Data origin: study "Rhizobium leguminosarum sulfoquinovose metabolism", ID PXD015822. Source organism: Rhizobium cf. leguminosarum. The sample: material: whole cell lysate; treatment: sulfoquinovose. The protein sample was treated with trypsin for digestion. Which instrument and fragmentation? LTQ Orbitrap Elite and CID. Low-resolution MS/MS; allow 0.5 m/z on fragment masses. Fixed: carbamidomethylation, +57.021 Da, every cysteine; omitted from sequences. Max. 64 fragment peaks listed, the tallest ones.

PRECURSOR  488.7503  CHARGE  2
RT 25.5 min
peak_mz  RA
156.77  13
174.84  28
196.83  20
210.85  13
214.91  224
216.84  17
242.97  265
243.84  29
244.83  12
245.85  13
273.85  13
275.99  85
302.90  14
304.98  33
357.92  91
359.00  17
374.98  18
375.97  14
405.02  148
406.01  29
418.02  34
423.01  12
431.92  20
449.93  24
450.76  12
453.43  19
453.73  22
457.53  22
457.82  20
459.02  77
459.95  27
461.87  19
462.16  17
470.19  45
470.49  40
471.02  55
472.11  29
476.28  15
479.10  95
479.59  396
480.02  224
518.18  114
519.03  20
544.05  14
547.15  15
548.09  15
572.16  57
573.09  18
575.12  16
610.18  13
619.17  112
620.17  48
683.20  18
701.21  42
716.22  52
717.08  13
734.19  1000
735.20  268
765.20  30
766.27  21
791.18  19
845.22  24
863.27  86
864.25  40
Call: IEDTLETR (prob. 0.99)
Molecular formula: C40H69N11O17; Backbone bonds with an ion: 7 of 7; Neutral mass: 975.486 Da
Identified fragments: 174.84 [y1], 275.99 [y2], 405.02 [y3], 518.18 [y4], 619.17 [y5], 734.19 [y6], 863.27 [y7], 242.97 [b2], 357.92 [b3], 459.02 [b4], 572.16 [b5], 701.21 [b6], 716.22 [y6-H2O], 845.22 [y7-H2O], 214.91 [a2], 479.59 [parent-H2O^2+], 359.00 [b3 isotope], 406.01 [y3 isotope], 459.95 [b4 isotope], 519.03 [y4 isotope], 573.09 [b5 isotope], 620.17 [y5 isotope], 717.08 [y6-H2O isotope], 735.20 [y6 isotope], 864.25 [y7 isotope]